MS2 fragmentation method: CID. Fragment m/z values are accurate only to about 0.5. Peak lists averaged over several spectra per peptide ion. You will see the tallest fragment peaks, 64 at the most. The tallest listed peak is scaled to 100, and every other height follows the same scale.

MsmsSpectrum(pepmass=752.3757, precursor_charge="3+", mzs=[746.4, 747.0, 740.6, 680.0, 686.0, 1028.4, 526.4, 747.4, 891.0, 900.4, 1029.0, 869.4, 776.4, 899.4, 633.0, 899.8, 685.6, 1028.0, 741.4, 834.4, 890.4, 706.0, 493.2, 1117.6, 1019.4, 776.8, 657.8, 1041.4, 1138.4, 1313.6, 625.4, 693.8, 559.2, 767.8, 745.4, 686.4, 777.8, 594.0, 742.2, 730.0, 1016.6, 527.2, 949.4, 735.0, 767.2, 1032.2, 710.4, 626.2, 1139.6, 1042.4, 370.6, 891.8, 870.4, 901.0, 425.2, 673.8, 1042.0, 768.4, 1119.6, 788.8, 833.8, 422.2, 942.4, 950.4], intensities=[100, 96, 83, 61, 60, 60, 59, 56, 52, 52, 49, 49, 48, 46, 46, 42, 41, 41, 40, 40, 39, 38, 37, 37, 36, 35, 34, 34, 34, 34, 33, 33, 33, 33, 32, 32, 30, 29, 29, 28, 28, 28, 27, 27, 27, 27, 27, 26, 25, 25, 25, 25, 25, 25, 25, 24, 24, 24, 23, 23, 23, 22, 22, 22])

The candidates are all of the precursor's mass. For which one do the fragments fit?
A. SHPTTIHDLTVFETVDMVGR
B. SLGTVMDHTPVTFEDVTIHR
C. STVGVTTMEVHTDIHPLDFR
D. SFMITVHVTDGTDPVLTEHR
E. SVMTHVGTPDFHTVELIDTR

SLGTVMDHTPVTFEDVTIHR, option B. Matched b and y ion counts: 4 for A, 20 for B, 4 for C, 3 for D and 4 for E.

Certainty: 0.99
Identified fragments: 746.4: p-H2O(3+); 740.6: y6; 686.0: y18(3+); 1028.4: y18(2+); 526.4: y4; 869.4: y7; 776.4: y13(2+); 899.4: y15(2+); 741.4: y6 iso1; 834.4: y14(2+); 1117.6: y9; 657.8: y11(2+); 1041.4: b19(2+); 1313.6: y11; 625.4: y5; 693.8: b13(2+); 1016.6: y8; 949.4: y16(2+); 1032.2: b19-H2O(2+); 870.4: y7 iso1; 425.2: y3; 942.4: b9